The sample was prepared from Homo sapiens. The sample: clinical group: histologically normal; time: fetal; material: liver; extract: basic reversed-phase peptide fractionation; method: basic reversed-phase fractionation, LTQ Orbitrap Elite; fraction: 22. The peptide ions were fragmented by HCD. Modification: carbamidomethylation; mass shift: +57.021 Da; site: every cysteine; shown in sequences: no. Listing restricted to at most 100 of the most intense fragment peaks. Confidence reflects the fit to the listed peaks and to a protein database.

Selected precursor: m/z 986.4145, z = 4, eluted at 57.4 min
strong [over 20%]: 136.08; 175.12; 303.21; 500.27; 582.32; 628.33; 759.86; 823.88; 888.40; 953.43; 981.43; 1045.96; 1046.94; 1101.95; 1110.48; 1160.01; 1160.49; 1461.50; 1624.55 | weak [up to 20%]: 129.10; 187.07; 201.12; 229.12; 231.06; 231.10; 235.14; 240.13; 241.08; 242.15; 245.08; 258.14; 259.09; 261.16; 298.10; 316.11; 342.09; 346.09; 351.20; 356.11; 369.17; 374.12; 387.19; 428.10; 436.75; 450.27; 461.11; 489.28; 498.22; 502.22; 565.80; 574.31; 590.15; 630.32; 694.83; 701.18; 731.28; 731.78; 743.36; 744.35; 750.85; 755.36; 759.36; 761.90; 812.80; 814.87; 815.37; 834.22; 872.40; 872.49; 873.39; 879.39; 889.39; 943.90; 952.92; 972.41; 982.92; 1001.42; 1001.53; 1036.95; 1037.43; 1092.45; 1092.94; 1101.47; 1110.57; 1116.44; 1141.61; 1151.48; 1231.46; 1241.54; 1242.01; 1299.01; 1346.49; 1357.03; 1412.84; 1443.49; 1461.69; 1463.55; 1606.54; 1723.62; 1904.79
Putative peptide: KEEIQDEEDDDDYVEEGEEEEEEEEGGLRGEKR
Certainty: 0.99
Theoretical neutral mass: 3941.6206 Da
Mass error: +2.1 ppm
Bond coverage: 22 of 32
Source protein: Acidic leucine-rich nuclear phosphoprotein 32 family member E (ANP32E, Q9BTT0)
Organism: Homo sapiens
Order not fixed by the main ion series: K1-E2, E8-D12, G26-R29, G30-E31
Peak identities:
175.12 y(1)
303.21 y(2)
489.28 y(4)
436.75 y(8)²⁺
565.80 y(10)²⁺
630.32 y(11)²⁺
694.83 y(12)²⁺
759.36 y(13)²⁺
823.88 y(14)²⁺
888.40 y(15)²⁺
952.92 y(16)²⁺
981.43 y(17)²⁺
1045.96 y(18)²⁺
1110.48 y(19)²⁺
1160.01 y(20)²⁺
1241.54 y(21)²⁺
258.14 b(2)
387.19 b(3)
500.27 b(4)
628.33 b(5)
743.36 b(6)
872.40 b(7)
731.28 b(12)²⁺
812.80 b(13)²⁺
750.85 y(13)-NH3²⁺
815.37 y(14)-NH3²⁺
1036.95 y(18)-H2O²⁺
1101.47 y(19)-H2O²⁺
240.13 b(2)-H2O
369.17 b(3)-H2O
187.07 internal EG
201.12 internal VE-CO
229.12 internal VE
231.06 internal DD
231.10 internal EE-CO
241.08 internal EE-H2O
242.15 internal IQ
245.08 internal DE
259.09 internal EE
298.10 internal EEG-H2O
316.11 internal EEG
346.09 internal DDD
356.11 internal DEE-H2O
374.12 internal DEE
461.11 internal DDDD
136.08 imm(Y)
731.78 b(12)²⁺ M+1
759.86 y(13)²⁺ M+1
953.43 y(16)²⁺ M+1